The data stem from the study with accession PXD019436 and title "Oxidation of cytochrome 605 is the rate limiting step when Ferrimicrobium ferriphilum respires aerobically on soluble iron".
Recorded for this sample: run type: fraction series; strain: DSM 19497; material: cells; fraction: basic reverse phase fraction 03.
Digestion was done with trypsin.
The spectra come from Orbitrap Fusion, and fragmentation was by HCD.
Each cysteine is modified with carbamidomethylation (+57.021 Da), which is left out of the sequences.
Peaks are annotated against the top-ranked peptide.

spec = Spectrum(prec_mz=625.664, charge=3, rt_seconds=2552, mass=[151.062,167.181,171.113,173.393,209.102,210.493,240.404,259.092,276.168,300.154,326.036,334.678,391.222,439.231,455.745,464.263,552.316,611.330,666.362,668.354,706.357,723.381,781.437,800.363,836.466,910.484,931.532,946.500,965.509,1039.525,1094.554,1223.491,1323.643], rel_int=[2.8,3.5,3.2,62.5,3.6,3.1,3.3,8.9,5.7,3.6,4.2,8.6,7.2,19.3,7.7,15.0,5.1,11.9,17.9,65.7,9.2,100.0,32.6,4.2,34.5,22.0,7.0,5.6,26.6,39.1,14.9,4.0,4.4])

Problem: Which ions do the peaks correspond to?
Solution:
276.168	y2
439.231	y3
552.316	y4
666.362	y5
723.381	y6
836.466	y7
965.509	y8
1094.554	y9
209.102	b2
464.263	b5
611.330	b6
668.354	b7
334.678	b7 2+
781.437	b8
391.222	b8 2+
910.484	b9
455.745	b9 2+
1039.525	b10
171.113	int. GL
259.092	int. EE
300.154	int. GLE

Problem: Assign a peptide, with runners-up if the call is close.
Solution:
#1 HAAALFGLEELGNIYTR: 0.99

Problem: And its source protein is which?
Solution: Methionine gamma-lyase (mdeA, A0A0D8FTR6), residues 41 to 57.

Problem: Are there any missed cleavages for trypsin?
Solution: None present.

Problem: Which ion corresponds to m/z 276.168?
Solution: Peak m/z 276.168 -> y2: the last 2 residues (TR), charge 1+.